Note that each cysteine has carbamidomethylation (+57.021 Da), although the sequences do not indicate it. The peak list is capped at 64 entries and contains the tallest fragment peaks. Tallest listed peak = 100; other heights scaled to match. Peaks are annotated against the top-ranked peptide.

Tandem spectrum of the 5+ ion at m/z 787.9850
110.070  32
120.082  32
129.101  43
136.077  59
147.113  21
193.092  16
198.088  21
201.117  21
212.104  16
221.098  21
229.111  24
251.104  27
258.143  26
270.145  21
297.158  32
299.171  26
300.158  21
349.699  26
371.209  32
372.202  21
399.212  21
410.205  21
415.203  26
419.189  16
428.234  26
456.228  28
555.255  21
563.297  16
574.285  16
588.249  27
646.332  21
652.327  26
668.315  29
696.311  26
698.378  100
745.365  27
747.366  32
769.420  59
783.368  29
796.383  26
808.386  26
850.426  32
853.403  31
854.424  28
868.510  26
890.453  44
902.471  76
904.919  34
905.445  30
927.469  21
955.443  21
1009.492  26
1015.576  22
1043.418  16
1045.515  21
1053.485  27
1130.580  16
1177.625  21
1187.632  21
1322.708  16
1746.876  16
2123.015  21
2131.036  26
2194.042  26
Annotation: 136.077: imm. Y; 904.919: y15++; 850.426: b8; 110.070: imm. H; 853.403: y7; 456.228: y4; 1053.485: y18-NH3++; 1009.492: y17-H2O++; 2194.042: y19; 1015.576: y9-CH4SO; 399.212: y3; 2123.015: y18; 574.285: b6
Shortlist:
- GSTLSQIYSSLGYSGLQASQVNEGYEHLIHM[+15.9949]LGHSR (60%)
Measured neutral mass: 3934.889 Da

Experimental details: In terms of species, the sample is from Cyprinus carpio. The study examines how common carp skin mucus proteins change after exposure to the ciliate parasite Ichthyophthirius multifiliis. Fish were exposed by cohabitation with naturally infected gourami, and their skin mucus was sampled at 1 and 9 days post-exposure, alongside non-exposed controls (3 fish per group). Sample details: material: skin mucus; treatment: Ichthyophthirius multifiliis exposure by cohabitation; time: 1 day post-exposure; group: exposed 1 day. enzyme=trypsin. MS used: TripleTOF 5600.